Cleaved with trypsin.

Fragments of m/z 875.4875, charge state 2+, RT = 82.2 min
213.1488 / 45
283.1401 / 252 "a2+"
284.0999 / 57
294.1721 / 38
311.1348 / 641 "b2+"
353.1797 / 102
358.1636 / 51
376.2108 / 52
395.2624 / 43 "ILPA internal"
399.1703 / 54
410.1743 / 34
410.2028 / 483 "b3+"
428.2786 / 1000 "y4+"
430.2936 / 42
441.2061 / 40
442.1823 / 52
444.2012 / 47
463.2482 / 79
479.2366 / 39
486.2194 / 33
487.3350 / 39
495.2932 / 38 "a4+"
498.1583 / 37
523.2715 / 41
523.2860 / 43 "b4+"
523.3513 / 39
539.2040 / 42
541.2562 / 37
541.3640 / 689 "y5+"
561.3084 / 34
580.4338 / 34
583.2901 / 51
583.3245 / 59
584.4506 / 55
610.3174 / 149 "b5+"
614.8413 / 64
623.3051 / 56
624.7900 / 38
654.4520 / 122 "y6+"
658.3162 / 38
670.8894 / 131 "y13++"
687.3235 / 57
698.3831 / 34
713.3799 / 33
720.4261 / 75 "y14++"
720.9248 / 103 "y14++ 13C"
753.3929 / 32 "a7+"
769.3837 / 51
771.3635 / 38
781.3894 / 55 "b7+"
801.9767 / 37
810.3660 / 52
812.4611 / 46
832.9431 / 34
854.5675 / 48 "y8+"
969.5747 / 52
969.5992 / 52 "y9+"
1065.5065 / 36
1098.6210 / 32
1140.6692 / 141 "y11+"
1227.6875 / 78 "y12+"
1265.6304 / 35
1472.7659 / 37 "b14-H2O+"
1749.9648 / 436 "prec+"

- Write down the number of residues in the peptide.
  16 residues long.

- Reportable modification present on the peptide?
  Negative.

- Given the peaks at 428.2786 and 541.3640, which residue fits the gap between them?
  Spacing 113.0854 -> leucine or isoleucine (L/I), residue mass 113.0841.

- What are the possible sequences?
  1. FYVLSGNDSLILPALK (0.99)